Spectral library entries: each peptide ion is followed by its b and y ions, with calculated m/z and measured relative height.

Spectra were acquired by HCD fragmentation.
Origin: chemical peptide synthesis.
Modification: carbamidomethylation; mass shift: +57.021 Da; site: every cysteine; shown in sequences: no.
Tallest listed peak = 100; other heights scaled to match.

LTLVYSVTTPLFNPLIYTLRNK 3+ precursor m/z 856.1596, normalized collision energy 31
    (794.964,100) <y13(2+)>
    (1117.673,51) <y9>
    (1070.594,45) <y18(2+)>
    (1588.921,40) <y13>
    (989.062,37) <y17(2+)>
    (896.012,37) <y15(2+)>
    (794.452,36) <y6>
    (215.139,32) <b2>
    (845.488,31) <y14(2+)>
    (328.223,29) <b3>
    (1231.716,27) <y10>
    (427.292,25) <b4>
    (945.546,17) <y16(2+)>
    (1378.784,13) <y11>
    (631.389,13) <y5>
    (907.536,13) <y7>
    (1120.128,11) <y19(2+)>
    (689.896,9) <y11(2+)>
    (559.340,8) <y9(2+)>
    (590.355,5) <b5>
    (417.257,5) <y3>
    (1689.969,4) <y14>
    (1020.620,4) <y8>
    (616.362,4) <y10(2+)>
    (530.341,4) <y4>
    (1491.868,4) <y12>
    (261.156,3) <y2>
    (1176.670,3) <y20(2+)>
    (677.387,3) <b6>
    (776.455,2) <b7>
    (1791.016,2) <y15>
    (147.113,1) <y1>
    (877.503,1) <b8>

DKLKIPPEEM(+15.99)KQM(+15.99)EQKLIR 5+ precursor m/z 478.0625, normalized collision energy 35
    (175.119,100) <y1>
    (564.620,89) <y13(3+)>
    (596.971,82) <y14(3+)>
    (401.287,49) <y3>
    (357.213,44) <b3>
    (244.129,38) <b2>
    (288.203,37) <y2>
    (485.308,35) <b4>
    (299.700,30) <b5(2+)>
    (531.292,22) <y8(2+)>
    (529.382,21) <y4>
    (595.340,18) <y9(2+)>
    (348.226,16) <b6(2+)>
    (446.241,15) <y10(3+)>
    (467.263,14) <y7(2+)>
    (329.224,13) <y5(2+)>
    (733.379,12) <y11(2+)>
    (846.426,12) <y13(2+)>
    (668.857,9) <y10(2+)>
    (786.483,7) <y6>
    (534.274,7) <b13(3+)>
    (489.255,6) <y11(3+)>
    (461.274,5) <b8(2+)>
    (797.900,5) <y12(2+)>
    (525.795,5) <b9(2+)>
    (243.158,3) <b4(2+)>
    (397.229,3) <y9(3+)>
    (201.147,2) <y3(2+)>

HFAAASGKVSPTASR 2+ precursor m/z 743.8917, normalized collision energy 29
    (285.135,100) <b2>
    (1202.649,77) <y13>
    (675.362,56) <y14(2+)>
    (989.537,35) <y10>
    (1131.612,31) <y12>
    (601.828,29) <y13(2+)>
    (1060.575,27) <y11>
    (427.209,27) <b4>
    (498.246,23) <b5>
    (356.172,22) <b3>
    (618.321,21) <y6>
    (902.505,21) <y9>
    (717.389,20) <y7>
    (531.289,12) <y5>
    (1349.717,12) <y14>
    (585.278,9) <b6>
    (770.394,8) <b8>
    (175.119,8) <y1>
    (845.484,7) <y8>
    (869.463,6) <b9>
    (566.309,5) <y12(2+)>
    (956.495,4) <b10>
    (642.299,4) <b7>
    (530.791,3) <y11(2+)>
    (333.188,2) <y3>
    (262.151,2) <y2>
    (1312.664,2) <b14>
    (495.272,2) <y10(2+)>
    (434.236,1) <y4>

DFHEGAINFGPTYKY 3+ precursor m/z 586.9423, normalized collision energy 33
    (657.263,100) <b6>
    (336.174,56) <y5(2+)>
    (671.340,49) <y5>
    (884.390,42) <b8>
    (728.361,41) <y6>
    (310.176,41) <y2>
    (770.347,33) <b7>
    (182.081,25) <y1>
    (400.162,23) <b3>
    (586.226,22) <b5>
    (529.204,21) <b4>
    (473.239,20) <y3>
    (574.287,15) <y4>
    (875.430,15) <y7>
    (442.698,7) <b8(2+)>
    (989.473,5) <y8>
    (516.233,5) <b9(2+)>
    (438.219,4) <y7(2+)>
    (364.684,4) <y6(2+)>
    (587.301,4) <y10(2+)>
    (385.677,3) <b7(2+)>
    (1088.480,3) <b10>
    (237.123,3) <y3(2+)>
    (1031.458,3) <b9>
    (329.135,2) <b6(2+)>
    (544.743,1) <b10(2+)>
    (287.647,1) <y4(2+)>

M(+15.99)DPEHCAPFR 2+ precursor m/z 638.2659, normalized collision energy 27
    (507.235,100) <y8(2+)>
    (1013.462,17) <y8>
    (650.308,14) <y5>
    (787.367,13) <y6>
    (394.187,11) <y6(2+)>
    (263.070,9) <b2>
    (419.240,8) <y3>
    (490.277,7) <y4>
    (564.748,5) <y9(2+)>
    (626.224,4) <b5>
    (857.292,4) <b7>
    (916.409,3) <y7>
    (175.119,3) <y1>
    (786.255,3) <b6>
    (1128.489,2) <y9>
    (1101.413,2) <b9>
    (458.708,1) <y7(2+)>
    (360.122,1) <b3>
    (322.187,1) <y2>

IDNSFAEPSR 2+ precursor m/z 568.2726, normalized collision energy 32
    (559.283,100) <y5>
    (359.204,82) <y3>
    (706.352,57) <y6>
    (1022.454,42) <y9>
    (907.427,40) <y8>
    (229.118,39) <b2>
    (793.384,36) <y7>
    (488.246,32) <y4>
    (343.161,11) <b3>
    (175.119,9) <y1>
    (430.193,7) <b4>
    (262.151,2) <y2>
    (353.680,1) <y6(2+)>
    (577.262,1) <b5>
    (777.341,1) <b7>
    (397.196,1) <y7(2+)>
    (454.217,1) <y8(2+)>
    (874.394,1) <b8>
    (648.299,1) <b6>

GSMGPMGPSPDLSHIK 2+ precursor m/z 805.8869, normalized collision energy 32
    (1050.558,100) <y10>
    (993.536,82) <y9>
    (639.829,45) <y12(2+)>
    (809.452,37) <y7>
    (668.340,27) <y13(2+)>
    (1278.651,24) <y12>
    (1181.598,18) <y11>
    (597.372,17) <y5>
    (484.288,14) <y4>
    (397.256,14) <y3>
    (1335.673,12) <y13>
    (260.197,9) <y2>
    (896.484,9) <y8>
    (525.783,9) <y10(2+)>
    (733.860,7) <y14(2+)>
    (147.113,6) <y1>
    (333.123,6) <b4>
    (276.101,6) <b3>
    (497.272,5) <y9(2+)>

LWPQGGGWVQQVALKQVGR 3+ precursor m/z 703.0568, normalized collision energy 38
    (175.119,100) <y1>
    (771.484,94) <y7>
    (1126.669,51) <y10>
    (870.552,47) <y8>
    (998.611,46) <y9>
    (791.944,38) <y15(2+)>
    (1225.738,36) <y11>
    (459.267,34) <y4>
    (700.446,33) <y6>
    (904.500,30) <y17(2+)>
    (300.171,28) <b2>
    (587.362,27) <y5>
    (639.325,22) <b6>
    (294.185,17) <y5(2+)>

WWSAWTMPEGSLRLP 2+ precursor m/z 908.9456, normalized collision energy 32
    (868.489,100) <y8>
    (1100.577,57) <y10>
    (1444.725,48) <y13>
    (999.529,31) <y9>
    (1286.656,30) <y11>
    (373.166,22) <b2>
    (642.393,16) <y6>
    (1357.693,15) <y12>
    (460.198,9) <b3>
    (531.235,5) <b4>
    (717.314,2) <b5>
    (771.436,2) <y7>
    (116.071,1) <y1>

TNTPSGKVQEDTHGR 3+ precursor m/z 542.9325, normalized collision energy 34
    (655.826,100) <y12(2+)>
    (216.098,49) <b2>
    (706.350,34) <y13(2+)>
    (842.375,16) <y7>
    (607.300,16) <y11(2+)>
    (585.274,15) <y5>
    (317.146,14) <b3>
    (714.317,14) <y6>
    (470.247,11) <y4>
    (941.444,11) <y8>
    (232.140,8) <y2>
    (563.784,6) <y10(2+)>
    (175.119,5) <y1>
    (235.627,4) <y4(2+)>

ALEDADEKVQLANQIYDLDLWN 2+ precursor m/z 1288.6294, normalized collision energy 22
    (1222.603,100) <b21(2+)>
    (1129.563,95) <b20(2+)>
    (1073.021,74) <b19(2+)>
    (1212.611,65) <b11>
    (1283.648,54) <b12>
    (1099.527,53) <b10>
    (971.468,49) <b9>
    (938.425,48) <y7>
    (1293.611,29) <y10>
    (1364.648,28) <y11>
    (1638.833,27) <b15>
    (547.251,26) <y4>
    (319.140,26) <y2>
    (775.362,24) <y6>
    (1051.510,23) <y8>
    (432.224,23) <y3>
    (872.400,19) <b8>
    (1397.691,19) <b13>
    (1525.749,19) <b14>
    (1015.507,18) <b18(2+)>
    (1477.732,16) <y12>
    (1179.568,15) <y9>
    (615.262,14) <b6>
    (958.965,14) <b17(2+)>
    (660.335,14) <y5>
    (1074.534,12) <y18(2+)>
    (819.920,11) <b15(2+)>
    (744.305,11) <b7>
    (1196.569,6) <y20(2+)>
    (500.235,5) <b5>
    (1801.897,5) <b16>
    (1605.791,4) <y13>

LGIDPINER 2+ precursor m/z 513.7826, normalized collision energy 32
    (628.341,100) <y5>
    (743.368,32) <y6>
    (913.474,20) <y8>
    (314.674,20) <y5(2+)>
    (399.224,12) <b4>
    (171.113,11) <b2>
    (175.119,8) <y1>
    (856.452,5) <y7>
    (418.204,5) <y3>
    (284.197,5) <b3>
    (531.289,4) <y4>
    (372.188,3) <y6(2+)>
    (304.162,2) <y2>
    (496.277,1) <b5>
    (457.241,1) <y8(2+)>